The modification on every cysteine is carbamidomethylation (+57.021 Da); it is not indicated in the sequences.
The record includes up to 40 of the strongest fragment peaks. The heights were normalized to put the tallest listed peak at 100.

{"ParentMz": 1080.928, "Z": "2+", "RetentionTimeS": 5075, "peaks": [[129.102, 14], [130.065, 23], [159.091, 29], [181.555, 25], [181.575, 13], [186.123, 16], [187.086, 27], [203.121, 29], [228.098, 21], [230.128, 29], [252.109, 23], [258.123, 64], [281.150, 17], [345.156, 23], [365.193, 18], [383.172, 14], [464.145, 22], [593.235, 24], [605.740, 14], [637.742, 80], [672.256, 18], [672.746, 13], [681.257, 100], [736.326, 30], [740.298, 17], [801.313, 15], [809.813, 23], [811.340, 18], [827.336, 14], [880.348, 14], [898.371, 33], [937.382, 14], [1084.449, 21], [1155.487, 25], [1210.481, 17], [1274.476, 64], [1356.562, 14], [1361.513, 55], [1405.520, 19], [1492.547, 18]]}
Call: AWSPDNEHFASGGM[+15.9949]DMMVY
Estimated probability: 65%
Other candidates: AWSPDNEHFASGGMDMM[+15.9949]VY (15%); AWSPDNEHFASGGMDM[+15.9949]MVY (15%)
The fragments leave the site open.
From protein: WD repeat-containing protein 1 (WDR1, O75083)
Location: 539-557
Species: Homo sapiens
Measured neutral mass: 2159.841 Da
Explained peaks (top candidate): 159.09 Imm-W | 230.13 a2+ | 258.12 b2+ | 281.15 y2+ | 345.16 b3+ | 593.24 int. PDNEH | 740.30 int. PDNEHF | 809.81 b15++ | 937.38 b8+ | 1084.45 b9+ | 1155.49 b10+ | 1356.56 b13+

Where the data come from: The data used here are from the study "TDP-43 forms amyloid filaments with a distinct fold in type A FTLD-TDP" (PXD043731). The sample comes from Homo sapiens. Protein digestion was performed with chymotrypsin. Instrument and fragmentation method: Orbitrap Eclipse, HCD.